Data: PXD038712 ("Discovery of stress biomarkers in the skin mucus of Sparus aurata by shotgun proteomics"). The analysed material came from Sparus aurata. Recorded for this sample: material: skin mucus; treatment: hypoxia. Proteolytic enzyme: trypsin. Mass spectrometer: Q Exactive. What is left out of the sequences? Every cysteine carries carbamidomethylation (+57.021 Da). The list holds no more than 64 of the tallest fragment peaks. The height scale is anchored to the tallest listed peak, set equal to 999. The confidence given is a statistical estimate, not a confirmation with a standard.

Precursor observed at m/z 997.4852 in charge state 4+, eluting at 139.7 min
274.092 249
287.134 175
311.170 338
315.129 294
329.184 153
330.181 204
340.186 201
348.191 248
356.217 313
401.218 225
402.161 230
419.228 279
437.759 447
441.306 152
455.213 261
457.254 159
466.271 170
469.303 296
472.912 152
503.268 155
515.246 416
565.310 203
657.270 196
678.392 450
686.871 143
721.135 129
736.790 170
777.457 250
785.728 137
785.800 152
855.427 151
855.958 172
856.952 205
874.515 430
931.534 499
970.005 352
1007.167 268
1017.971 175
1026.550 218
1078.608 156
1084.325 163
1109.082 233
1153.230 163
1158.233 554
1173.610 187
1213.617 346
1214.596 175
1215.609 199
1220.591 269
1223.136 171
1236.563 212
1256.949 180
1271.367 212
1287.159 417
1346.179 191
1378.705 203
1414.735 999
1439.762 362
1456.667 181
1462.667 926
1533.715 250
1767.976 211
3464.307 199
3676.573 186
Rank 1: LSQADPELDSDKDETGAYLIDRDPTYFGPVLNYLR (0.90)
Modifications: none
Elemental formula: C177H268N44O61
Share of listed intensity explained: 46%
Bond coverage: 13 of 34
Protein match: Potassium channel tetramerization domain containing 5 (KCTD5, A0A671W5T2)
Taxon: Sparus aurata
Residues whose order the peaks leave open: L1-Q3, A4-D5, P6-D13, E14-Y18, I20-D21, R22-D23, P24-Y26, N32-R35
Ions assigned:
m/z 287.134: internal-SQA
m/z 311.170: b(3)-H2O
m/z 315.129: internal-QAD
m/z 329.184: b(3)
m/z 340.186: internal-PEL
m/z 348.191: internal-AYL
m/z 401.218: internal-FGPV
m/z 402.161: internal-SQAD
m/z 437.759: y(7)++
m/z 455.213: internal-DPEL
m/z 466.271: y(8)++
m/z 515.246: b(5)
m/z 565.310: y(4)
m/z 657.270: internal-PELDSD
m/z 678.392: y(5)
m/z 777.457: y(6)
m/z 855.958: y(14)++
m/z 874.515: y(7)
m/z 931.534: y(8)
m/z 970.005: y(16)++
m/z 1026.550: y(17)++
m/z 1078.608: y(9)
m/z 1158.233: y(30)+++
m/z 1213.617: y(21)-H2O++
m/z 1287.159: y(22)++
m/z 1439.762: y(12)